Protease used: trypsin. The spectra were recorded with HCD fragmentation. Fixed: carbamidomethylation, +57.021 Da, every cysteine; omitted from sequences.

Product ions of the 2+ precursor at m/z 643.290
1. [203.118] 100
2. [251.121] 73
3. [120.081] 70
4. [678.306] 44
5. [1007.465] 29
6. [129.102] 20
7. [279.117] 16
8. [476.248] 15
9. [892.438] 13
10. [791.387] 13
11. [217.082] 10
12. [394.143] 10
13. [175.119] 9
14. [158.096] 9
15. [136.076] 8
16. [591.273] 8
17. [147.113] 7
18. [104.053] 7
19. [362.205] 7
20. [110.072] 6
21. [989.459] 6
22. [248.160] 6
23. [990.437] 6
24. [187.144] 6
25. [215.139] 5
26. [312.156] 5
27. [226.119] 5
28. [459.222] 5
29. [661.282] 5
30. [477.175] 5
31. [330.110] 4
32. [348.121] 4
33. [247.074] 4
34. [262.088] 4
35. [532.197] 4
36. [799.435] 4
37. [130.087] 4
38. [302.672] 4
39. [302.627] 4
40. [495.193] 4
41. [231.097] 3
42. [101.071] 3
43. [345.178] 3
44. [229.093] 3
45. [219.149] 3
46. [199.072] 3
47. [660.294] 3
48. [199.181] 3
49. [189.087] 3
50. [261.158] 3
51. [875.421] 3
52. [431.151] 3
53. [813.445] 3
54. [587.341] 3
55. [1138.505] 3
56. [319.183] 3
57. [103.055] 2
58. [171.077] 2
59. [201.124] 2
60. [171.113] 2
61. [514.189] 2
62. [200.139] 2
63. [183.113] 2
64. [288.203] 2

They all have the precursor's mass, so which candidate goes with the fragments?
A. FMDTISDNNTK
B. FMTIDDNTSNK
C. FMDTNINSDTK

The answer is A. Looking at matched b and y ions, we get 13 for A, 6 for B and 9 for C.

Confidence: 0.99
Assigned peaks: 147.113 = y(1) +K, 248.160 = y(2) +T, 362.205 = y(3) +N, 476.248 = y(4) +N, 591.273 = y(5) +D, 678.306 = y(6) +S, 791.387 = y(7) +I, 892.438 = y(8) +T, 1007.465 = y(9) +D, 1138.505 = y(10) +M, 279.117 = b(2) +FM, 394.143 = b(3) +D, 495.193 = b(4) +T, 129.102 = y(1)-H2O, 130.087 = y(1)-NH3, 345.178 = y(3)-NH3, 459.222 = y(4)-NH3, 660.294 = y(6)-H2O, 661.282 = y(6)-NH3, 989.459 = y(9)-H2O, 990.437 = y(9)-NH3, 251.121 = a(2), 183.113 = internal-IS-H2O, 187.144 = internal-TI-CO, 189.087 = internal-DT-CO, 199.072 = internal-DT-H2O, 201.124 = internal-IS, 215.139 = internal-TI, 217.082 = internal-DT, 229.093 = internal-NN, 247.074 = internal-MD, 330.110 = internal-MDT-H2O, 348.121 = internal-MDT, 431.151 = internal-SDNN, 104.053 = imm(M), 120.081 = imm(F)